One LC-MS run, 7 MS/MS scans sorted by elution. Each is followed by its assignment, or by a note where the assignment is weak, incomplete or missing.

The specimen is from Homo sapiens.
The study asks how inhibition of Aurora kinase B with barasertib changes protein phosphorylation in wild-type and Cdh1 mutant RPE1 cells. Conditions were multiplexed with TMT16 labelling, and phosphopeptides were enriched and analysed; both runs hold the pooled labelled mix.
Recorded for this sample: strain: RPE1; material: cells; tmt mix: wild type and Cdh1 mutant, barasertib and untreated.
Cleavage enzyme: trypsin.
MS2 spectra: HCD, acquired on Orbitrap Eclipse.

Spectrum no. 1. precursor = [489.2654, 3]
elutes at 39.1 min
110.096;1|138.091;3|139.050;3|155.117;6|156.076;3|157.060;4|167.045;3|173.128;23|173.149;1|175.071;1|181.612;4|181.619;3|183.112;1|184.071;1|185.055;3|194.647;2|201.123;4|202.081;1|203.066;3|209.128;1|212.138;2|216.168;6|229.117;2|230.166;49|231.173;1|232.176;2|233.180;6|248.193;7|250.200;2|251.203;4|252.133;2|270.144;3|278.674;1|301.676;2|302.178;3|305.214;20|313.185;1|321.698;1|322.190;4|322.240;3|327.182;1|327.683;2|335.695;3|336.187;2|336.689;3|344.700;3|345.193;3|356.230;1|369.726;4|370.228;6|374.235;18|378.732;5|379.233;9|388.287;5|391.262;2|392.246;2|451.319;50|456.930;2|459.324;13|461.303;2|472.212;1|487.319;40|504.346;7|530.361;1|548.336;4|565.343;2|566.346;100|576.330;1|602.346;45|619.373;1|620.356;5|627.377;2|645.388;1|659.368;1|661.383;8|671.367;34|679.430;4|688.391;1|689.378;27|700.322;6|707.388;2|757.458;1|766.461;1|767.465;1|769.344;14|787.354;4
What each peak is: 451.319 -> y1 +K(+304.21); 566.346 -> y2 +D; 679.430 -> y3 +I; 766.461 -> y4 +S; 472.212 -> b1 +(+304.21)-S(+79.97); 700.322 -> b3 +LD; 787.354 -> b4 +S; 548.336 -> y2-H2O; 487.319 -> b2-H3PO4; 602.346 -> b3-H3PO4; 689.378 -> b4-H3PO4; 769.344 -> b4-H2O; 173.128 -> int(SI-CO); 175.071 -> int(DS-CO); 183.112 -> int(SI-H2O); 185.055 -> int(DS-H2O); 201.123 -> int(SI); 203.066 -> int(DS); 229.117 -> int(LD); 305.214 -> intact tag
Peptide call: (+304.21)-S(+79.97)LDSIDK(+304.21) (probable) or (+304.21)-S(+79.97)LDSLDK(+304.21) (unlikely)
Mass alone cannot separate the I and L versions.

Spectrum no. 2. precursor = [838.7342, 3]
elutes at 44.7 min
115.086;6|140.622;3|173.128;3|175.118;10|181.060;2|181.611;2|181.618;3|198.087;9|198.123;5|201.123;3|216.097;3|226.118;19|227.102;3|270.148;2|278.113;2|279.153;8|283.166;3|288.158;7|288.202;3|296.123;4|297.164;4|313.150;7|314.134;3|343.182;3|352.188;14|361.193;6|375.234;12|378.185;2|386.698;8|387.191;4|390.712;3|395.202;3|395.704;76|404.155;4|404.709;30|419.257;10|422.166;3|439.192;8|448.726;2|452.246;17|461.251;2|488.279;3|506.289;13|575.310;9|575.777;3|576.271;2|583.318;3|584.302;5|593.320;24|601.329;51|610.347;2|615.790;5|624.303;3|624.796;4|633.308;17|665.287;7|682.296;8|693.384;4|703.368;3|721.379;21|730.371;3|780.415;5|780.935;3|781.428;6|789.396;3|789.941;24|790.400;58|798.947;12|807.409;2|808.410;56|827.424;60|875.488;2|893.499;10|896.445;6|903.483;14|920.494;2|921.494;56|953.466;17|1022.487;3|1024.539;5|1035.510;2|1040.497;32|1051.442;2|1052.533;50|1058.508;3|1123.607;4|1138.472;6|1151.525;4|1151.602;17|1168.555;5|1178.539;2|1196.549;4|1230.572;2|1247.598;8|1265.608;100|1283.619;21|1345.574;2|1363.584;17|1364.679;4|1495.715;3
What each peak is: 175.118 -> y1 +R; 288.202 -> y2 +I; 375.234 -> y3 +S; 601.329 -> y5 +PE; 730.371 -> y6 +E; 827.424 -> y7 +P; 1051.442 -> y9 +GS(+79.97); 1138.472 -> y10 +S; 1363.584 -> y12 +PQ; 682.296 -> y12^2; 419.257 -> b1 +(+304.21)-N; 506.289 -> b2 +S; 593.320 -> b3 +S; 721.379 -> b4 +Q; 808.410 -> b5 +S; 921.494 -> b6 +L; 1052.533 -> b7 +M; 1151.602 -> b8 +V; 583.318 -> y5-H2O; 584.302 -> y5-NH3; 896.445 -> y8-H3PO4; 448.726 -> y8-H3PO4^2; 953.466 -> y9-H3PO4; 1040.497 -> y10-H3PO4; 1168.555 -> y11-H3PO4; 1265.608 -> y12-H3PO4; 1345.574 -> y12-H2O; 633.308 -> y12-H3PO4^2; 1364.679 -> y13-H3PO4; 1495.715 -> y14-H3PO4; 488.279 -> b2-H2O; 575.310 -> b3-H2O; 703.368 -> b4-H2O; 790.400 -> b5-H2O; 903.483 -> b6-H2O; 1035.510 -> b7-NH3; 693.384 -> a4; 780.415 -> a5; 893.499 -> a6; 1024.539 -> a7; 1123.607 -> a8; 173.128 -> int(SL-CO); 198.087 -> int(SQ-H2O); 198.123 -> int(PQ-CO); 201.123 -> int(SL); 216.097 -> int(SQ); 226.118 -> int(PQ); 227.102 -> int(PE); 296.123 -> int(PES-H2O); 313.150 -> int(PQS); 314.134 -> int(PES)
Peptide call: (+304.21)-NSSQSLMVPQSGS(+79.97)PEPESIR (confident)

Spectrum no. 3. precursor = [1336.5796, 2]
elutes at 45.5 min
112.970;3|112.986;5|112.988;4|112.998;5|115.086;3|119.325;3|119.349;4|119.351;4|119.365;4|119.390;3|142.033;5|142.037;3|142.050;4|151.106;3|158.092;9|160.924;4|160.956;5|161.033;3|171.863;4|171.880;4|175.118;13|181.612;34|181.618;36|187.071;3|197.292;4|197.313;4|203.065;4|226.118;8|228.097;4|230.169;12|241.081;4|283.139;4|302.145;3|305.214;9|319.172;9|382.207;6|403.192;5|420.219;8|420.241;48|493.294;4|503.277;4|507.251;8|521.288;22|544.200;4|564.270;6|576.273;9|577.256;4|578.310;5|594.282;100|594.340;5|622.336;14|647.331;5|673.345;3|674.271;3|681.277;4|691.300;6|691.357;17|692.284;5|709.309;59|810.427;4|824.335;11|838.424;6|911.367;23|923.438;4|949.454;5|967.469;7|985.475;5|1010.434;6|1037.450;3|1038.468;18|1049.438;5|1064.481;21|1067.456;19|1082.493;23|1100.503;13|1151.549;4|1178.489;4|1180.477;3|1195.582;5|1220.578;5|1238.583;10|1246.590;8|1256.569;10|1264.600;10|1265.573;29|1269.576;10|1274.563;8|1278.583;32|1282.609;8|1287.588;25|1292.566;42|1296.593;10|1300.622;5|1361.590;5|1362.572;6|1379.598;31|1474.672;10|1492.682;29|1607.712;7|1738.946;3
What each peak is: 175.118 -> y1 +R; 319.172 -> y3 +GS; 420.219 -> y4 +T; 507.251 -> y5 +S; 594.282 -> y6 +S; 709.309 -> y7 +D; 824.335 -> y8 +D; 911.367 -> y9 +S; 1010.434 -> y10 +V; 1067.456 -> y11 +G; 1292.566 -> y13 +PQ; 1379.598 -> y14 +S; 1492.682 -> y15 +I; 1607.712 -> y16 +D; 420.241 -> b1 +(+304.21)-D; 521.288 -> b2 +T; 622.336 -> b3 +T; 1180.477 -> b7; 158.092 -> y1-NH3; 302.145 -> y3-NH3; 403.192 -> y4-NH3; 576.273 -> y6-H2O; 577.256 -> y6-NH3; 691.300 -> y7-H2O; 692.284 -> y7-NH3; 1049.438 -> y11-H2O; 1178.489 -> y12-NH3; 1274.563 -> y13-H2O; 1361.590 -> y14-H2O; 1474.672 -> y15-H2O; 503.277 -> b2-H2O; 691.357 -> b4-H3PO4; 838.424 -> b5-H3PO4; 967.469 -> b6-H3PO4; 1082.493 -> b7-H3PO4; 1195.582 -> b8-H3PO4; 1282.609 -> b9-H3PO4; 1362.572 -> b9-H2O; 493.294 -> a2; 594.340 -> a3; 1287.588 -> precursor-H3PO4^2; 203.065 -> int(SD); 226.118 -> int(PQ); 283.139 -> int(PQG); 382.207 -> int(PQGV); 305.214 -> intact tag
Peptide call: (+304.21)-DTTS(+79.97)FEDISPQGVSDDSSTGSR (confident)

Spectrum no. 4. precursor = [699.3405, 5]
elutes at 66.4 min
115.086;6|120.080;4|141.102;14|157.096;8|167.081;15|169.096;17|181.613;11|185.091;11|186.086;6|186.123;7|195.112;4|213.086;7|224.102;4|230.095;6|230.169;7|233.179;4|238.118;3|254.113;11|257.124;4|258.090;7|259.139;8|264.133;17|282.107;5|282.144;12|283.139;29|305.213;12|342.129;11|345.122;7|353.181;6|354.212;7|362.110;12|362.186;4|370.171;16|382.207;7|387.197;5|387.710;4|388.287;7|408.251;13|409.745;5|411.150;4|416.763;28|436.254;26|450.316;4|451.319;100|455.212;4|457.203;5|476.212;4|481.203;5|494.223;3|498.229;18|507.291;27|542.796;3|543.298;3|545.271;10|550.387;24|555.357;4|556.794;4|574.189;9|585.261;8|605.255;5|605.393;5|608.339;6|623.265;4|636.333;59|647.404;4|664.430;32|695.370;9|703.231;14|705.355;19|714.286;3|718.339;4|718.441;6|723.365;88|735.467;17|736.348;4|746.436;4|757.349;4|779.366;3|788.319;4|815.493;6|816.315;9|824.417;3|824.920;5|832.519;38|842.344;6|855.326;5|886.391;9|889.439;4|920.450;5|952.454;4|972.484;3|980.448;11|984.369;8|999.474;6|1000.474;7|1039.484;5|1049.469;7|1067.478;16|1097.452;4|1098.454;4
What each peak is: 451.319 -> y1 +K(+304.21); 550.387 -> y2 +V; 664.430 -> y3 +N; 735.467 -> y4 +A; 832.519 -> y5 +P; 416.763 -> y5^2; 824.417 -> y12^2; 436.254 -> b1 +(+304.21)-M; 507.291 -> b2 +A; 636.333 -> b3 +E; 723.365 -> b4 +S; 980.448 -> b6 +PC(+57.02); 1067.478 -> b7 +S; 647.404 -> y3-NH3; 718.441 -> y4-NH3; 815.493 -> y5-NH3; 408.251 -> y5-NH3^2; 705.355 -> b4-H2O; 1049.469 -> b7-H2O; 608.339 -> a3; 695.370 -> a4; 952.454 -> a6; 1039.484 -> a7; 141.102 -> int(PA-CO); 157.096 -> int(SP-CO); 167.081 -> int(SP-H2O); 169.096 -> int(PA); 185.091 -> int(SP); 186.086 -> int(GQ); 195.112 -> int(PP); 213.086 -> int(PD); 230.095 -> int(PC(+57.02)-CO); 257.124 -> int(QQ); 258.090 -> int(PC(+57.02)); 264.133 -> int(PPS-H2O); 282.144 -> int(PPS); 283.139 -> int(PAN); 342.129 -> int(PDE); 345.122 -> int(SPC(+57.02)); 362.110 -> int(PPS(+79.97)); 370.171 -> int(PSGQ); 382.207 -> int(PANV); 455.212 -> int(PDEL); 498.229 -> int(PSGQQ); 574.189 -> int(PPS(+79.97)PD); 703.231 -> int(PPS(+79.97)PDE); 305.213 -> intact tag; 824.920 -> y12^2 M+1
Peptide call: (+304.21)-MAESPC(+57.02)SPSGQQPPSPPS(+79.97)PDELPANVK(+304.21) (possible) or (+304.21)-MAESPC(+57.02)SPSGQQPPS(+79.97)PPSPDELPANVK(+304.21) (unlikely) or (+304.21)-MAESPC(+57.02)SPS(+79.97)GQQPPSPPSPDELPANVK(+304.21) (unlikely)
Same sequence; the site is what is uncertain.

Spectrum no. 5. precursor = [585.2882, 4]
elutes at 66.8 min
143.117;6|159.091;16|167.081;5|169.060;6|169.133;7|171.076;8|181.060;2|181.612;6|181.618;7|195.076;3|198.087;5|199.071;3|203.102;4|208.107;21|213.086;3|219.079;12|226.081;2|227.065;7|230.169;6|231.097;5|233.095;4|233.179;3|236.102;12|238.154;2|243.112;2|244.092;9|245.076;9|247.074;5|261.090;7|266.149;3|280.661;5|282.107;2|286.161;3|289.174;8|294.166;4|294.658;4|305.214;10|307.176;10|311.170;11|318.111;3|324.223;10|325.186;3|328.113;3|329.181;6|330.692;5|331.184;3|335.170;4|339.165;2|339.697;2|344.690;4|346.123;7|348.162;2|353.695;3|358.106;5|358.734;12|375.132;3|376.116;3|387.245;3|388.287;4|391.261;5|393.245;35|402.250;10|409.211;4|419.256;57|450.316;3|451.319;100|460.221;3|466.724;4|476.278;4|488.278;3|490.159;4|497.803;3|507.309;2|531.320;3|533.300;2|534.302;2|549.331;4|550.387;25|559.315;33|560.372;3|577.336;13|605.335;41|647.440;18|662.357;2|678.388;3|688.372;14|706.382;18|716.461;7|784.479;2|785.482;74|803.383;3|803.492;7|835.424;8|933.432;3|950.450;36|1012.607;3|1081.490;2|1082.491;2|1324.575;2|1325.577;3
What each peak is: 451.319 -> y1 +K(+304.21); 550.387 -> y2 +V; 647.440 -> y3 +P; 324.223 -> y3^2; 419.256 -> b1 +(+304.21)-N; 605.335 -> b2 +W; 706.382 -> b3 +T; 835.424 -> b4 +E; 950.450 -> b5 +D; 1081.490 -> b6 +M; 1324.575 -> b9 +EGG; 716.461 -> y4-H3PO4; 358.734 -> y4-H3PO4^2; 803.492 -> y5-H3PO4; 402.250 -> y5-H3PO4^2; 688.372 -> b3-H2O; 933.432 -> b5-NH3; 391.261 -> a1; 577.336 -> a2; 678.388 -> a3; 203.102 -> int(TE-CO); 213.086 -> int(TE-H2O); 219.079 -> int(DM-CO); 226.081 -> int(EGG-H2O); 227.065 -> int(ED-H2O); 231.097 -> int(TE); 233.095 -> int(ME-CO); 244.092 -> int(EGG); 245.076 -> int(ED); 247.074 -> int(DM); 261.090 -> int(ME); 318.111 -> int(MEG); 328.113 -> int(TED-H2O); 346.123 -> int(TED); 358.106 -> int(EDM-H2O); 375.132 -> int(MEGG); 376.116 -> int(EDM); 159.091 -> imm W; 305.214 -> intact tag; 1082.491 -> b6 M+1; 1325.577 -> b9 M+1
Peptide call: (+304.21)-NWTEDMEGGISS(+79.97)PVK(+304.21) (confident)

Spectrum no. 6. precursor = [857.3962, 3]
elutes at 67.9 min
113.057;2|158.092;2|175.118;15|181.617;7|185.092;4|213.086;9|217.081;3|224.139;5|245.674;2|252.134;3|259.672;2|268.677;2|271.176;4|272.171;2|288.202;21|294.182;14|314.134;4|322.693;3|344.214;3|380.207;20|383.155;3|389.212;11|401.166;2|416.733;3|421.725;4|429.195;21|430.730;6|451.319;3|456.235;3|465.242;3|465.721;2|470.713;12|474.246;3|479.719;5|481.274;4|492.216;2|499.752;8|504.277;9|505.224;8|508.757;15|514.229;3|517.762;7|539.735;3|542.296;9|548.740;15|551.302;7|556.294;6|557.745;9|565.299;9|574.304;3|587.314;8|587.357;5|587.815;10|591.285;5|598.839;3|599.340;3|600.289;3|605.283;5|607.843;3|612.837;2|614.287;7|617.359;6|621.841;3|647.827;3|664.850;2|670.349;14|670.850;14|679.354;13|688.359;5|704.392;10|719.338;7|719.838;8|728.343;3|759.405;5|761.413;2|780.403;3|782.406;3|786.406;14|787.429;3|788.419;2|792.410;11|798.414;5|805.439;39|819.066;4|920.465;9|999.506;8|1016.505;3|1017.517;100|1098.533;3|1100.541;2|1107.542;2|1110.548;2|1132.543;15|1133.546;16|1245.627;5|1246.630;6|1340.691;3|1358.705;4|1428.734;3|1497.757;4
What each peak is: 175.118 -> y1 +R; 288.202 -> y2 +L; 504.277 -> y4 +SE; 617.359 -> y5 +L; 704.392 -> y6 +S; 805.439 -> y7 +T; 920.465 -> y8 +D; 1017.517 -> y9 +P; 1132.543 -> y10 +D; 1245.627 -> y11 +I; 1358.705 -> y12 +L; 259.672 -> b2^2 +(+304.21)-RG; 429.195 -> b5^2 +S(+79.97)GD; 479.719 -> b6^2 +T; 158.092 -> y1-NH3; 271.176 -> y2-NH3; 787.429 -> y7-H2O; 788.419 -> y7-NH3; 999.506 -> y9-H2O; 1340.691 -> y12-H2O; 670.850 -> y12-H2O^2; 587.357 -> b3-H3PO4; 294.182 -> b3-H3PO4^2; 322.693 -> b4-H3PO4^2; 759.405 -> b5-H3PO4; 380.207 -> b5-H3PO4^2; 430.730 -> b6-H3PO4^2; 470.713 -> b6-H2O^2; 514.229 -> b7-H3PO4^2; 557.745 -> b8-H3PO4^2; 614.287 -> b9-H3PO4^2; 728.343 -> b11-H3PO4^2; 185.092 -> int(DP-CO); 213.086 -> int(DP); 217.081 -> int(DT); 314.134 -> int(PDT); 401.166 -> int(PDTS); 1133.546 -> y10 M+1; 1246.630 -> y11 M+1
Peptide call: (+304.21)-RGS(+79.97)GDTS(+79.97)SLIDPDTSLSELR (possible) or (+304.21)-RGS(+79.97)GDTSS(+79.97)LIDPDTSLSELR (possible)
Same sequence; the site is what is uncertain.

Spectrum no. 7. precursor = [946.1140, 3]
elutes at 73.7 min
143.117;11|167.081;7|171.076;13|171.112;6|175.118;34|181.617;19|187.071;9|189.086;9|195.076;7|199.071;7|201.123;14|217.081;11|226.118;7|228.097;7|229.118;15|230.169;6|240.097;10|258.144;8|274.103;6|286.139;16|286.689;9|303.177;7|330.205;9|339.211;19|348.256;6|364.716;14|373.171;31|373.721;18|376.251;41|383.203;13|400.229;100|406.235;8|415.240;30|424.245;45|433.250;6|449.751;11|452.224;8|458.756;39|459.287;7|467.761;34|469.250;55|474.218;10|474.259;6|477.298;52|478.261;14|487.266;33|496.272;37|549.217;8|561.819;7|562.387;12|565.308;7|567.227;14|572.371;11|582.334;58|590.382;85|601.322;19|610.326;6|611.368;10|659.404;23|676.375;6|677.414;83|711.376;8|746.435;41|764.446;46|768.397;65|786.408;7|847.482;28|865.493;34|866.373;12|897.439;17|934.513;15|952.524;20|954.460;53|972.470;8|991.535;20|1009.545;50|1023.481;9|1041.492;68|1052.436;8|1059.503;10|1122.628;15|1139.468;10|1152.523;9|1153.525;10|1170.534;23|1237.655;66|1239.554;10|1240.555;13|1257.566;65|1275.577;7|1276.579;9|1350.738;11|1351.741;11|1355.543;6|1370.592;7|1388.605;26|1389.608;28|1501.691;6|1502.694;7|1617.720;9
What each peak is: 175.118 -> y1 +R; 303.177 -> y2 +Q; 400.229 -> y3 +P; 567.227 -> y4 +S(+79.97); 866.373 -> y7 +GEI; 1052.436 -> y9 +GE; 1139.468 -> y10 +S; 1355.543 -> y12 +SE; 376.251 -> b1 +(+304.21)-A; 477.298 -> b2 +T; 590.382 -> b3 +L; 677.414 -> b4 +S; 764.446 -> b5 +S; 865.493 -> b6 +T; 952.524 -> b7 +S; 1009.545 -> b8 +G; 1122.628 -> b9 +L; 1237.655 -> b10 +D; 1350.738 -> b11 +L; 383.203 -> y3-NH3; 469.250 -> y4-H3PO4; 549.217 -> y4-H2O; 582.334 -> y5-H3PO4; 711.376 -> y6-H3PO4; 768.397 -> y7-H3PO4; 897.439 -> y8-H3PO4; 954.460 -> y9-H3PO4; 1041.492 -> y10-H3PO4; 1170.534 -> y11-H3PO4; 1257.566 -> y12-H3PO4; 1388.605 -> y13-H3PO4; 1501.691 -> y14-H3PO4; 459.287 -> b2-H2O; 572.371 -> b3-H2O; 659.404 -> b4-H2O; 746.435 -> b5-H2O; 847.482 -> b6-H2O; 934.513 -> b7-H2O; 991.535 -> b8-H2O; 348.256 -> a1; 562.387 -> a3; 143.117 -> int(GL-CO); 171.076 -> int(ST-H2O); 171.112 -> int(GL); 187.071 -> int(GE); 189.086 -> int(ST); 199.071 -> int(SE-H2O); 201.123 -> int(LS); 217.081 -> int(SE); 226.118 -> int(PQ); 229.118 -> int(LD); 258.144 -> int(SGL); 274.103 -> int(ESG); 286.139 -> int(GLD); 373.171 -> int(SGLD); 1351.741 -> b11 M+1; 1389.608 -> y13-H3PO4 M+1; 1502.694 -> y14-H3PO4 M+1
Peptide call: (+304.21)-ATLSSTSGLDLMSESGEGEIS(+79.97)PQR (confident)